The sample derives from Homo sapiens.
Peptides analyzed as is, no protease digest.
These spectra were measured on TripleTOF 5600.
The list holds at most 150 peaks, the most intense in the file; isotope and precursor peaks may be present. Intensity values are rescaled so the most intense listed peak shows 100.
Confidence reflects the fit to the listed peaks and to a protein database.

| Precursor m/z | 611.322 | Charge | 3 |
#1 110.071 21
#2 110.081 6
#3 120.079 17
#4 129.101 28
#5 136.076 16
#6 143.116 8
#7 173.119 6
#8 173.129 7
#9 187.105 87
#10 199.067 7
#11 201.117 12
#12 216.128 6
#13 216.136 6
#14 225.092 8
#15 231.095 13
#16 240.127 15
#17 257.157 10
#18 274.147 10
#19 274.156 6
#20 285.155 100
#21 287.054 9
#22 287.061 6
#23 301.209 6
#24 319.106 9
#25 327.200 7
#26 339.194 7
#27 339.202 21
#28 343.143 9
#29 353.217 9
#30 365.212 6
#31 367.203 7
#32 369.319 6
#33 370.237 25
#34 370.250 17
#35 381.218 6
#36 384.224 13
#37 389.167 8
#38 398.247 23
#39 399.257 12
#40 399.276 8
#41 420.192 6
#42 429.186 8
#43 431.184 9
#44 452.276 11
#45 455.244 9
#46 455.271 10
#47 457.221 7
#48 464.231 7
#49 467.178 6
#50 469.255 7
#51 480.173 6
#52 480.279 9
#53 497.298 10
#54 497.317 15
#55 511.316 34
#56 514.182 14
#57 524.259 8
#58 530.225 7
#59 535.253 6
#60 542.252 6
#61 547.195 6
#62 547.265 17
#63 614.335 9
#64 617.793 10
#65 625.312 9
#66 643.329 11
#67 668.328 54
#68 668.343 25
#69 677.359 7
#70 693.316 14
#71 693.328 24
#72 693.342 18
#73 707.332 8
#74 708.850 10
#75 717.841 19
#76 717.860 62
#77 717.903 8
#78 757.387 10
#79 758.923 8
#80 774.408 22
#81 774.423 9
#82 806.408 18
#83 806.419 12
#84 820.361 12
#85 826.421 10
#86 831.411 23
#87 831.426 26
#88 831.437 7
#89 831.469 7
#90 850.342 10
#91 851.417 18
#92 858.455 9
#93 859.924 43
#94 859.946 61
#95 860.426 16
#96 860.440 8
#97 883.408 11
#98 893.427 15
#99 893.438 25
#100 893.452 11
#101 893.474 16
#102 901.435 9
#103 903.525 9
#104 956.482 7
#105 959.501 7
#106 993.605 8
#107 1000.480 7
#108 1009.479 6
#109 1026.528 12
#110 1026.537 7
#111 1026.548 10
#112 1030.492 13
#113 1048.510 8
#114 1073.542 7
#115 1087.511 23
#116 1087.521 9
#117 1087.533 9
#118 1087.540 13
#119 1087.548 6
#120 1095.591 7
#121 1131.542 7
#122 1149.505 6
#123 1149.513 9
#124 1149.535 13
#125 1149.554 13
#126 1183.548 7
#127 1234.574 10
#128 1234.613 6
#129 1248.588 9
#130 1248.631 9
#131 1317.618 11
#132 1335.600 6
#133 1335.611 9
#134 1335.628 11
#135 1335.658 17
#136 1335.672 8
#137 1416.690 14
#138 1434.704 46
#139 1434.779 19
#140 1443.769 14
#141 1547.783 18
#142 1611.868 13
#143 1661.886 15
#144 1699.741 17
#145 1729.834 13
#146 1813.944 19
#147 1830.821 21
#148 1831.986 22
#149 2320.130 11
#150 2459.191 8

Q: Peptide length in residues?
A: 18 residues long.

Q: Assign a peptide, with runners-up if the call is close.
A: {"IGNLVTFGHSLSKTCSPA": "confident, 99%"}

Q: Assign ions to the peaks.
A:
- 187.105: y2
- 274.147: y3
- 693.328: y7
- 806.408: y8
- 893.438: y9
- 1030.492: y10
- 1087.521: y11
- 1234.574: y12
- 617.793: y12^2
- 1335.628: y13
- 668.328: y13^2
- 1434.704: y14
- 717.860: y14^2
- 1547.783: y15
- 774.408: y15^2
- 1661.886: y16
- 831.426: y16^2
- 859.924: y17^2
- 285.155: b3
- 398.247: b4
- 497.317: b5
- 1026.528: b10
- 535.253: y11-H2O^2
- 1317.618: y13-H2O
- 1416.690: y14-H2O
- 708.850: y14-H2O^2
- 851.417: y17-NH3^2
- 381.218: b4-NH3
- 480.279: b5-NH3
- 1009.479: b10-NH3
- 143.116: a2
- 257.157: a3
- 370.250: a4
- 216.136: internal SK
- 327.200: internal NLV
- 384.224: internal GNLV
- 420.192: internal SKTC
- 429.186: internal FGHS
- 110.071: immonium H
- 120.079: immonium F
- 399.257: b4+i
- 860.426: y17^2+i
- 860.440: y17^2+i

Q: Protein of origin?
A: Lymphocyte antigen 6E (LY6E, Q16553), residues 57 to 74.

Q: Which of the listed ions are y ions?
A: y2, y3, y7, y8, y9, y10, y11, y12, y13, y14, y15, y16 and y17.

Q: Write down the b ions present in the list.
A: b3, b4, b5 and b10.